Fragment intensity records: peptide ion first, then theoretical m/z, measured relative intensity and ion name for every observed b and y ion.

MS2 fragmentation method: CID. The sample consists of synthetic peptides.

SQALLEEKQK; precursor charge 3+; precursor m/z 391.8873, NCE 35
• 216.098   0.11 = b2
• 266.658   0.03 = y4(2+)
• 287.135   0.02 = b3
• 444.263   0.07 = y7(2+)
• 479.782   1.00 = y8(2+)
• 513.303   0.01 = b5
• 543.811   0.02 = y9(2+)

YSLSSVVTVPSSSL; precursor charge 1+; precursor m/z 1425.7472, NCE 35
• 490.251   0.20 = y5
• 589.319   0.10 = y6
• 637.319   0.05 = b6
• 690.367   0.12 = y7
• 736.388   0.22 = b7
• 789.435   0.12 = y8
• 837.435   0.12 = b8
• 888.504   0.02 = y9
• 936.504   1.00 = b9
• 1207.620   0.05 = b12
• 1294.652   0.08 = b13

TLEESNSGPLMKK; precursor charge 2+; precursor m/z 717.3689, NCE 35
• 215.139   0.10 = b2
• 275.208   0.15 = y2
• 344.182   0.12 = b3
• 380.723   0.01 = y7(2+)
• 406.248   0.14 = y3
• 437.744   0.02 = y8(2+)
• 473.224   0.10 = b4
• 481.260   0.10 = y9(2+)
• 519.332   0.03 = y4
• 545.782   0.28 = y10(2+)
• 560.256   0.18 = b5
• 610.303   1.00 = y11(2+)
• 616.385   0.26 = y5
• 644.316   0.02 = b12(2+)
• 666.845   0.31 = y12(2+)
• 673.407   0.57 = y6
• 674.299   0.14 = b6
• 760.439   0.41 = y7
• 761.331   0.18 = b7
• 818.353   0.04 = b8
• 874.482   0.45 = y8
• 961.514   0.90 = y9
• 1028.490   0.07 = b10
• 1090.556   0.68 = y10
• 1159.530   0.14 = b11
• 1219.599   0.74 = y11
• 1287.625   0.11 = b12

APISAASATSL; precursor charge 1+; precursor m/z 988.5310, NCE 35
• 282.181   0.03 = b3
• 369.213   0.10 = b4
• 440.250   0.56 = b5
• 478.251   0.01 = y5
• 511.287   0.71 = b6
• 549.288   0.09 = y6
• 598.320   0.49 = b7
• 620.325   0.07 = y7
• 669.357   1.00 = b8
• 707.357   0.32 = y8
• 770.404   0.74 = b9
• 820.441   0.04 = y9
• 857.436   0.84 = b10
• 917.494   0.09 = y10

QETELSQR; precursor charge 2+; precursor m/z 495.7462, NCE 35
• 175.119   0.07 = y1
• 258.108   0.08 = b2
• 303.178   0.20 = y2
• 359.156   0.02 = b3
• 367.196   0.20 = y6(2+)
• 390.210   1.00 = y3
• 431.717   0.02 = y7(2+)
• 503.294   0.53 = y4
• 601.283   0.02 = b5
• 632.336   0.12 = y5
• 688.315   0.01 = b6
• 733.384   0.21 = y6

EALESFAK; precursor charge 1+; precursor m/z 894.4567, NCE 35
• 314.171   0.06 = b3
• 365.218   0.22 = y3
• 443.214   0.13 = b4
• 452.250   1.00 = y4
• 530.246   0.37 = b5
• 581.293   0.34 = y5
• 677.314   0.32 = b6
• 694.377   0.40 = y6
• 748.351   0.41 = b7
• 765.414   0.36 = y7

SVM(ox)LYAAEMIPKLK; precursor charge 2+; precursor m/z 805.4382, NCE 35
• 334.143   0.13 = b3
• 388.292   0.06 = y3
• 429.760   0.03 = y7(2+)
• 447.227   0.06 = b4
• 485.345   1.00 = y4
• 582.328   0.10 = y10(2+)
• 598.429   0.23 = y5
• 610.291   0.06 = b5
• 638.870   0.03 = y11(2+)
• 675.843   0.13 = b12(2+)
• 681.328   0.10 = b6
• 712.388   0.45 = y12(2+)
• 729.469   0.29 = y6
• 732.385   0.26 = b13(2+)
• 752.365   0.13 = b7
• 761.922   0.29 = y13(2+)
• 858.512   0.23 = y7
• 881.407   0.13 = b8
• 929.549   0.48 = y8
• 1000.586   0.74 = y9
• 1012.448   0.32 = b9
• 1125.532   0.26 = b10
• 1163.649   0.39 = y10
• 1276.733   0.13 = y11
• 1463.764   0.19 = b13

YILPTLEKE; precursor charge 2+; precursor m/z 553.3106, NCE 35
• 276.155   0.10 = y2
• 277.155   0.64 = b2
• 358.695   0.01 = y6(2+)
• 390.239   0.34 = b3
• 405.198   0.02 = y3
• 415.237   0.14 = y7(2+)
• 479.784   0.02 = b8(2+)
• 487.292   0.07 = b4
• 518.282   0.03 = y4
• 619.330   0.02 = y5
• 701.423   0.02 = b6
• 716.383   1.00 = y6
• 829.467   0.92 = y7
• 830.466   0.36 = b7
• 942.551   0.01 = y8
• 958.561   0.05 = b8